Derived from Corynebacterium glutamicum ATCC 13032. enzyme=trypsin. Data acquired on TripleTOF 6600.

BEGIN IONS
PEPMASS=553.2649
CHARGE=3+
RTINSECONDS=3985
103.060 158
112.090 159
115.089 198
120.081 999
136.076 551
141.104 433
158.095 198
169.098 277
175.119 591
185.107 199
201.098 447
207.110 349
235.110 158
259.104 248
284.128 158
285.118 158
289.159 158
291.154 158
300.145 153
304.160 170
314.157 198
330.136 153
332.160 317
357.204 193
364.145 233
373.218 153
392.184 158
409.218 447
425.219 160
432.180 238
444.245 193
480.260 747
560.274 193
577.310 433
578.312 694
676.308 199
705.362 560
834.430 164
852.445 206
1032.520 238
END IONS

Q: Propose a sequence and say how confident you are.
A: YAELAEEFGAPAYAR (prob. 99%)

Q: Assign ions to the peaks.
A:
| m/z | ion |
|---|---|
| 175.119 | y1 |
| 409.218 | y3 |
| 480.260 | y4 |
| 577.310 | y5 |
| 289.159 | y5++ |
| 705.362 | y7 |
| 852.445 | y8 |
| 235.110 | b2 |
| 364.145 | b3 |
| 158.095 | y1-NH3 |
| 560.274 | y5-NH3 |
| 207.110 | a2 |
| 141.104 | int. AP-CO |
| 169.098 | int. AP |
| 332.160 | int. PAY |
| 120.081 | immonium F |
| 136.076 | immonium Y |

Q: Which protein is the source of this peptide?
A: Phosphoglucomutase (Cgl2541, Q8NMN0), residues 442 to 456.

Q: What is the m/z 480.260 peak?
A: m/z 480.260, ion y4, the last 4 residues (AYAR), charge 1+.

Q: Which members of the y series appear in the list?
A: y1, y3, y4, y5, y7 and y8.